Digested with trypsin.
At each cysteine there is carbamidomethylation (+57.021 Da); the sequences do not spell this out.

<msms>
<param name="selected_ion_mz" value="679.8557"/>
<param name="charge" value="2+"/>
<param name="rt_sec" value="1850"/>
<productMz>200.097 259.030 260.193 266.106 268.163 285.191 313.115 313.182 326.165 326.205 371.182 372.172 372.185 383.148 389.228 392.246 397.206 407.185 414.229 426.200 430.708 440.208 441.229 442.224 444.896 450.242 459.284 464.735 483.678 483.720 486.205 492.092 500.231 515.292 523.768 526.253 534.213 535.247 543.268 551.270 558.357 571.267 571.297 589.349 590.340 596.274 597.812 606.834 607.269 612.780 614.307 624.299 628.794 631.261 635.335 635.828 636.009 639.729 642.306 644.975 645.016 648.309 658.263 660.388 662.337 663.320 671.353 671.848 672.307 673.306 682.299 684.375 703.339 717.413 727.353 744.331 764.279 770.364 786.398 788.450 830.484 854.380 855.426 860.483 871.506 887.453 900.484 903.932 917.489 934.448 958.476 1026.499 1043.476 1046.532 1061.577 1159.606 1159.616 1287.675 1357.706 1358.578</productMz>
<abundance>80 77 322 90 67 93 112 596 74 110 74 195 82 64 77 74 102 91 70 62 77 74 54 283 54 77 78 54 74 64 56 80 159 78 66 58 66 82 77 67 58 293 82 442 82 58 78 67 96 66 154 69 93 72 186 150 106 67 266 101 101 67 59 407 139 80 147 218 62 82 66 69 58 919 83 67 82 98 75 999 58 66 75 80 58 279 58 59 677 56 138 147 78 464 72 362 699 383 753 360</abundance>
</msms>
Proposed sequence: AQLEEAGASVE[Methyl]LK
ID confidence: very likely
Observed mass: 1357.697 Da
Marked peaks: 260.19: y2; 285.19: a3; 313.18: b3; 372.17: int. LEE; 414.23: a4; 442.22: b4; 450.24: y9-H2O++; 500.23: int. QLEE; 523.77: y10++; 571.27: b5; 571.30: y11-H2O++; 589.35: y5; 614.31: a6; 624.30: b6-H2O; 635.34: y12-H2O++; 635.83: y12-NH3++; 642.31: b6; 660.39: y6; 671.35: prec-NH3++; 682.30: b7-NH3; 717.41: y7; 770.36: b8; 788.45: y8; 917.49: y9; 1046.53: y10; 1159.62: y11; 1287.68: y12